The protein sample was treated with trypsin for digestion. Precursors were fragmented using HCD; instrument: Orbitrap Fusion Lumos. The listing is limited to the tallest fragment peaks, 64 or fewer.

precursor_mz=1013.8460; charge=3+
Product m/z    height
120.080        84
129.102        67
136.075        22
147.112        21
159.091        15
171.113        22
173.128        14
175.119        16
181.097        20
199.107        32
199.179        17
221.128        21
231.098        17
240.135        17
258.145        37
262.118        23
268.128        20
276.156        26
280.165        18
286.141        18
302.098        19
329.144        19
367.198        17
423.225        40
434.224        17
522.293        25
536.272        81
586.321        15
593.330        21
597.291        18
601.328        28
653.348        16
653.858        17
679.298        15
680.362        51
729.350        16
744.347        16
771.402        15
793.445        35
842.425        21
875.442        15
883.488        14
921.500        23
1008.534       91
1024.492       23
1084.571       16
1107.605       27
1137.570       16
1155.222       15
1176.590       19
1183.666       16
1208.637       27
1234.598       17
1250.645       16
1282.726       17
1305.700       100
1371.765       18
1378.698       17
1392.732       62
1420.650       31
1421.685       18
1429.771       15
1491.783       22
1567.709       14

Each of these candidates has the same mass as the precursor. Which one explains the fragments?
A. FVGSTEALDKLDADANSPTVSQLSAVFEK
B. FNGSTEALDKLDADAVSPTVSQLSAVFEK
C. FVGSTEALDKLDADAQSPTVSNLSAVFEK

B, FNGSTEALDKLDADAVSPTVSQLSAVFEK.

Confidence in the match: firm, 99%
Fragment assignments: immonium F = 120.08, y1-H2O+ = 129.10, y1+ = 147.11, internal-AV = 171.11, internal-PT-H2O = 181.10, internal-PT = 199.11, internal-TE = 231.10, y2-H2O+ = 258.15, b2+ = 262.12, y2+ = 276.16, internal-DAV = 286.14, internal-DAD = 302.10, y3+ = 423.23, y4+ = 522.29, y5+ = 593.33, y12++ = 653.35, y6+ = 680.36, y7+ = 793.45, y8+ = 921.50, y9+ = 1008.53, y10+ = 1107.61, b11+ = 1176.59, y11+ = 1208.64, y12+ = 1305.70, y13+ = 1392.73, y14+ = 1491.78